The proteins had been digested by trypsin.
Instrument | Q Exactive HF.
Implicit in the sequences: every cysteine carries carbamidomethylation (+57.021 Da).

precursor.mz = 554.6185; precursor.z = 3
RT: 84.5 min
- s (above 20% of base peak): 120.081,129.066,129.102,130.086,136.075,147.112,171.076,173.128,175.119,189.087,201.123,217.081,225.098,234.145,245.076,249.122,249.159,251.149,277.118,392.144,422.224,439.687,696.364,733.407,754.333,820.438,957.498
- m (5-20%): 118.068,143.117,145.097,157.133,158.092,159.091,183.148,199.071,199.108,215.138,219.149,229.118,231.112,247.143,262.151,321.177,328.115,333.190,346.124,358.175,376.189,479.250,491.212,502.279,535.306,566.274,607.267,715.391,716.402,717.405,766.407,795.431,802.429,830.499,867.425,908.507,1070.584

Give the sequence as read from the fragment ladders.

Since the precursor at m/z 554.6185 has charge 3+, its neutral mass is 1660.834 Da.

The y ladder begins at 19.018 (water plus a proton) and is read from the C-terminus:
y1 147.112: +128.094 = K
y2 234.145: +87.033 = S
y3 321.177: +87.032 = S
y4 422.224: +101.047 = T
y5 535.306: +113.082 = L/I
y7 733.407: +198.101 = perhaps P + T (order unknown)
y8 820.438: +87.031 = S
y9 957.498: +137.060 = H
y10 1070.584: +113.086 = L/I
Whole peptide (MH+) minus the last y ion: 591.26 = a gap that this step does not resolve

With a proton (1.007) as the starting point, the b ladder from the N-terminus reads:
b2 217.081: +216.074 = perhaps D + T, or E + S (order unknown)
b3 346.124: +129.043 = E

Joining the ladders at b 346.124 and y 1070.584: 246.14 = perhaps F + V (order unknown)

Combined: [216.074]E[246.14]LHS[198.101]LTSSK. These steps give only the mass of each gap. Read L as L or I.

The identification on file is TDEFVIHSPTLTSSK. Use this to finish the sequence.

Gap 216.074 -> TD (216.075)
Gap 246.14 -> FV (246.137)
Gap 198.101 -> PT (198.100)
Calculated mass 1660.831 Da; observed 1660.834 Da.

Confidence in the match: 99%
Matched peaks: immonium F at 120.08; y1-H2O at 129.10; y1-NH3 at 130.09; y1 at 147.11; a2 at 189.09; b2-H2O at 199.07; int(PT) at 199.11; int(TL) at 215.14; b2 at 217.08; int(FV-CO) at 219.15; int(HS) at 225.10; y2 at 234.15; int(DE) at 245.08; int(FV) at 247.14; int(EF-CO) at 249.12; int(IH) at 251.15; int(EF) at 277.12; y3 at 321.18; b3-H2O at 328.12; b3 at 346.12; int(EFV-H2O) at 358.18; int(EFV) at 376.19; int(DEF) at 392.14; y4 at 422.22; y9++ at 479.25; int(DEFV) at 491.21; y5 at 535.31; y7-H2O at 715.39; y7 at 733.41; y8-H2O at 802.43; y8 at 820.44; y9 at 957.50; y10 at 1070.58